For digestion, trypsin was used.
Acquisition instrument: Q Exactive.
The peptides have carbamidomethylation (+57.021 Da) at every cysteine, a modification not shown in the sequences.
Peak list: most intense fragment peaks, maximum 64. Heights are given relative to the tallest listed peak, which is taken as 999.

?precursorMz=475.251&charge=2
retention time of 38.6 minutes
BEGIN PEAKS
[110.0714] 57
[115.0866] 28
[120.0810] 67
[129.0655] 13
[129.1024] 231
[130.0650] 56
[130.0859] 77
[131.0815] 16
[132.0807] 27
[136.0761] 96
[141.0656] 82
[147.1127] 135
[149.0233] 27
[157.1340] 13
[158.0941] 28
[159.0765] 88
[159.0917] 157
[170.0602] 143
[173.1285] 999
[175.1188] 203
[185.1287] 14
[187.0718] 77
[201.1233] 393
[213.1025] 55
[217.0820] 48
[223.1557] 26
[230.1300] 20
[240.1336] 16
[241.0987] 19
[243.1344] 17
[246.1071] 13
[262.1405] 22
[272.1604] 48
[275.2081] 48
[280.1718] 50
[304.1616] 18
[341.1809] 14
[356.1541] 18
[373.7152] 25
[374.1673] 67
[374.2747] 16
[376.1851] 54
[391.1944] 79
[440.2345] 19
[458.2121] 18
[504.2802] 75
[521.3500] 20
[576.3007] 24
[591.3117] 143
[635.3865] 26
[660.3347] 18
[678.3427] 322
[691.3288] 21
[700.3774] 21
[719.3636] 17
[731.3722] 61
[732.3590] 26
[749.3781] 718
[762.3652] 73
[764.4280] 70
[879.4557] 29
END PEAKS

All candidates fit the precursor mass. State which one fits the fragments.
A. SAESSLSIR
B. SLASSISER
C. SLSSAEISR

Which one? B, SLASSISER.

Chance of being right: 99%
Peak identities:
131.0815	internal AS-CO
141.0656	internal AS-H2O
157.1340	internal LA-CO
158.0941	y1-NH3
159.0765	internal AS
173.1285	a2
175.1188	y1
185.1287	internal LA
201.1233	b2
217.0820	internal SE
246.1071	internal ASS
272.1604	b3
304.1616	y2
341.1809	b4-H2O
374.1673	y3-NH3
391.1944	y3
504.2802	y4
591.3117	y5
660.3347	y6-H2O
678.3427	y6
731.3722	y7-H2O
732.3590	y7-NH3
749.3781	y7